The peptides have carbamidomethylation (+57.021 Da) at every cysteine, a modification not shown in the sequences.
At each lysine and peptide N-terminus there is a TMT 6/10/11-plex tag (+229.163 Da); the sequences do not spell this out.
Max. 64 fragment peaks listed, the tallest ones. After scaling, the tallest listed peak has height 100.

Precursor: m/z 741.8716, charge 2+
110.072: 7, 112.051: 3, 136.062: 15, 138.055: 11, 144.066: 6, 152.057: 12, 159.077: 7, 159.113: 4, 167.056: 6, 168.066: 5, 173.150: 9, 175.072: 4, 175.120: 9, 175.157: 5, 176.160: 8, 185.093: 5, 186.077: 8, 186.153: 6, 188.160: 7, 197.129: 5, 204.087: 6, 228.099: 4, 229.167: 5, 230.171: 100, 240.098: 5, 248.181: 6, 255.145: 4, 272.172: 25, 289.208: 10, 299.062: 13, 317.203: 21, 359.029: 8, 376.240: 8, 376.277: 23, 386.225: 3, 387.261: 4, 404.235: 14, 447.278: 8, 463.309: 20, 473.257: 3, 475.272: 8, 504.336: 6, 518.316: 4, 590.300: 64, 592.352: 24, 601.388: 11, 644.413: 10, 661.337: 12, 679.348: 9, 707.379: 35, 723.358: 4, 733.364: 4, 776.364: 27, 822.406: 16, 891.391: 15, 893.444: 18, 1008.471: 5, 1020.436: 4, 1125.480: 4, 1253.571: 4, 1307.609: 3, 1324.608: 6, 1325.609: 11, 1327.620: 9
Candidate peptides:
  SSADAN[Deamidated]N[Deamidated]ESK - 0.99
Precursor error: +2.4 ppm; Share of listed intensity explained: 60%; Protein match: Carboxypeptidase D (Cpd, O89001); Position in protein: 872-881; Precursor neutral mass: 1481.729 Da
Marked peaks:
159.08 int SA
230.17 whole tag
289.21 a1
317.20 b1
376.24 a2
376.28 y1
386.23 b2-H2O
404.24 b2
447.28 a3
463.31 y2
475.27 b3
590.30 b4
592.35 y3
661.34 b5
707.38 y4
733.36 precursor-NH3 2+
776.36 b6
822.41 y5
891.39 b7
893.44 y6
1008.47 y7
1020.44 b8

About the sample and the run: Sample organism: Mus musculus. The study examines signaling changes underlying beta-cell dysfunction in obese diabetic db/db mice and their recovery toward a normal phenotype when moved from a hyperglycemic to a euglycemic environment. Pancreatic islets from db/db and wild-type mice were profiled by TMT-based quantitative phosphoproteomics and sialylated N-glycopeptide proteomics. Sample details: strain: C57BL/6J; material: pancreatic islets.